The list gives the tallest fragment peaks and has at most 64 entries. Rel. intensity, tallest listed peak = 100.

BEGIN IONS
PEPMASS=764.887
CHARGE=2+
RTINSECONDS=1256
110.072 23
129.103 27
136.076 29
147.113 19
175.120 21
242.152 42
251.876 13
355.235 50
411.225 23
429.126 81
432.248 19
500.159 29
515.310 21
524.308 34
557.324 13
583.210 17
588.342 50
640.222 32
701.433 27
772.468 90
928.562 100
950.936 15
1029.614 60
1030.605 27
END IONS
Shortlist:
1. [Gln->pyro-Glu]-QSDDATGVAIRPTSK	0.99
Modified residues: cyclisation to pyroglutamate on the N-terminus; Molecular formula: C63H105N19O25; Calculated monoisotopic mass: 1527.7529 Da; Intensity explained: 66%; Organism: Saccharomyces cerevisiae; Measured neutral mass: 1527.759 Da
Interpreted peaks:
928.56: y(9)
772.47: y(7)
429.13: b(4)
1029.61: y(10)
588.34: y(5)
640.22: b(7)-H2O
500.16: b(5)
701.43: y(6)
129.10: y(1)-H2O
515.31: y(10)^2
432.25: y(4)
147.11: y(1)
583.21: b(6)-H2O

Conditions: The sample comes from Saccharomyces cerevisiae. Percoll-gradient purified mitochondria from YPGlyA-grown cells, guanidine lysis, acetone precipitation, tryptic digestion; Evosep One with Orbitrap Exploris 480, DDA positive mode; searches include phosphoadenosine (HKSTY) and phosphorylation variable modifications. Experimental condition: material: mitochondria; genotype: wild type; method: Orbitrap Exploris 480, DDA positive mode. The protein sample was treated with trypsin for digestion. Fragmentation | HCD.